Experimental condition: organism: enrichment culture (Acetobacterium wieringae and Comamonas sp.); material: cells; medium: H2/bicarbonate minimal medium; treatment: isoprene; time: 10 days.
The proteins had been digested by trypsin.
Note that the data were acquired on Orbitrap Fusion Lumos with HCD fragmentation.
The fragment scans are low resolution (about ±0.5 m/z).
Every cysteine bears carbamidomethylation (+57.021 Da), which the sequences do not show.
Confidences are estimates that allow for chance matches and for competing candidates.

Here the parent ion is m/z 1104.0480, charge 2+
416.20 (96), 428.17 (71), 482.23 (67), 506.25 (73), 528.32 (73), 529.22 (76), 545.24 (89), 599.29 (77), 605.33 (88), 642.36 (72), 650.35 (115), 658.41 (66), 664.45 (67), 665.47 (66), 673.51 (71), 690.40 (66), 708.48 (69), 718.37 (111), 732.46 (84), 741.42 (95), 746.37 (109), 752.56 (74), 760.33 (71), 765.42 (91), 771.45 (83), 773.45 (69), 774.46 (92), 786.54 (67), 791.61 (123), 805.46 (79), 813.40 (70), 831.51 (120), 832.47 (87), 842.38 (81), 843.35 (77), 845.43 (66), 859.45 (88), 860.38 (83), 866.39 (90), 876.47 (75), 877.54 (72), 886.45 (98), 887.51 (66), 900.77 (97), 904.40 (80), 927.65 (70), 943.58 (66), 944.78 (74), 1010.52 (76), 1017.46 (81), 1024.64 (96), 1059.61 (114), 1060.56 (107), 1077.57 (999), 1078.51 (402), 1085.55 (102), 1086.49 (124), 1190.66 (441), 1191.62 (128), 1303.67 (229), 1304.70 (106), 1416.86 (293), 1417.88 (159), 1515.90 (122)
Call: WGGDEFVLLLPNTDTETTAK
Confidence: secure
Other candidates: none close
Error: +0.9 ppm
Matched intensity: 54%
Cleavages seen: 10 of 19
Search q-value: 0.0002
Residues whose order the peaks leave open: W1-D4, P11-N12, T15-K20
Assignments: 650.35: y6 | 765.42: y7 | 866.39: y8 | 1077.57: y10 | 1190.66: y11 | 1303.67: y12 | 1416.86: y13 | 1515.90: y14 | 416.20: b4 | 545.24: b5 | 904.40: b8 | 1017.46: b9 | 1059.61: y10-H2O | 773.45: b7-H2O | 886.45: b8-H2O | 664.45: a6 | 876.47: a8 | 887.51: b8-H2O+i | 1078.51: y10+i | 1191.62: y11+i | 1304.70: y12+i | 1417.88: y13+i